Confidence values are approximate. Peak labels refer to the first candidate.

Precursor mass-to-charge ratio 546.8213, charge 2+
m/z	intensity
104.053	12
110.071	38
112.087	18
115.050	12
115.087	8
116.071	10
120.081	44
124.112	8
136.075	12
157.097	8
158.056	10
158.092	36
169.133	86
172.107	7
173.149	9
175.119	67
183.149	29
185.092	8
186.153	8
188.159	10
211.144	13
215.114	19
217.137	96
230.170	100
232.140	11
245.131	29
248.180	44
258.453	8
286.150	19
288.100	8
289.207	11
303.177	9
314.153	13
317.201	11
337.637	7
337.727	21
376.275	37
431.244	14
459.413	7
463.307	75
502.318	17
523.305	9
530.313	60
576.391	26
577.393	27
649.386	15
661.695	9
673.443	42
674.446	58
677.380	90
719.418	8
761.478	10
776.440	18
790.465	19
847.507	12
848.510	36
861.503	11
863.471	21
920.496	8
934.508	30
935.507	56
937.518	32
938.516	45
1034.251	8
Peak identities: y1 = 175.119, y2 = 232.140, y3 = 303.177, y7 = 719.418, y8 = 776.440, b1 = 317.201, b3 = 431.244, b4 = 530.313, b5 = 677.380, b6 = 790.465, b7 = 861.503, y1-NH3 = 158.092, y2-NH3 = 215.114, y3-NH3 = 286.150, a1 = 289.207, a4 = 502.318, a5 = 649.386, imm R-NH3 = 112.087, imm F = 120.081, cleaved tag = 230.170
Candidates, best first:
- [TMT6plex]-SGGVFIAGR (very strong, 99%)
Elemental formula: C46[13C]4H82N13[15N]O13; Monoisotopic mass: 1091.6290 Da; Precursor mass error: -0.9 ppm; Intensity explained: 36%; Bonds covered: 8 of 8; Source protein: Galactocerebrosidase (Galc, P54818); Location: 572-580; Protein's organism: Mus musculus; Measured neutral mass: 1091.628 Da

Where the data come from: Sampled organism(s): Mus musculus. Sample conditions: material: primary lung fibroblasts; tmt channels: control, hypoosmotic, hyperosmotic, low temperature, high temperature (duplicates) mixed in one run. Peptides were produced with trypsin as the protease. Recorded with HCD fragmentation (instrument: Q Exactive).